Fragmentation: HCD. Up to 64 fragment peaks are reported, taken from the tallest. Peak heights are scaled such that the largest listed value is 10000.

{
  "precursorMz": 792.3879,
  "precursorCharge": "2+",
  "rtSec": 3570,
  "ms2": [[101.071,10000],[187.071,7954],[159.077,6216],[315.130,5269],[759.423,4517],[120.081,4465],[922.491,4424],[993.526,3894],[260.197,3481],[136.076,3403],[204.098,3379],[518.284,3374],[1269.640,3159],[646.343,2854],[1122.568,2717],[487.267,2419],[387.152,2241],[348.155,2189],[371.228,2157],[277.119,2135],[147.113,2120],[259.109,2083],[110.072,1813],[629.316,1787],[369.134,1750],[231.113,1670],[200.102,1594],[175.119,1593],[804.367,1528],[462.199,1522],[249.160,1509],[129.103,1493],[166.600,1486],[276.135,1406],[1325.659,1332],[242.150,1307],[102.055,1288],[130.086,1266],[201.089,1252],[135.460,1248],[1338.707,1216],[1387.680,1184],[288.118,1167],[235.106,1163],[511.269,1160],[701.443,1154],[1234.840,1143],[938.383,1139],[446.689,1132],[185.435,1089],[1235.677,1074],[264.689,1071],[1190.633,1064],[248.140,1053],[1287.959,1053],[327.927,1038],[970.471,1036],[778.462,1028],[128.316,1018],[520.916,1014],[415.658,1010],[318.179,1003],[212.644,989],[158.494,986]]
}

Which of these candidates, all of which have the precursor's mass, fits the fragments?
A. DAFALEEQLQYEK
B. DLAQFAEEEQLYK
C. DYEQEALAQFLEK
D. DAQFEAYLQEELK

DAQFEAYLQEELK (D). Matched fragment ions of the b and y series: 2 for A, 1 for B, 1 for C and 12 for D.

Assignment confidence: confident
Fragment assignments:
  147.113 y1
  260.197 y2
  518.284 y4
  646.343 y5
  759.423 y6
  922.491 y7
  993.526 y8
  1122.568 y9
  1269.640 y10
  187.071 b2
  315.130 b3
  462.199 b4
  129.103 y1-H2O
  130.086 y1-NH3
  371.228 y3-H2O
  629.316 y5-NH3
  159.077 a2
  200.102 internal AQ
  201.089 internal EA
  235.106 internal AY
  242.150 internal LQ
  248.140 internal QF-CO
  259.109 internal FE-H2O
  276.135 internal QF
  277.119 internal FE
  348.155 internal FEA
  387.152 internal QEE
  101.071 Imm-Q
  102.055 Imm-E
  120.081 Imm-F
  136.076 Imm-Y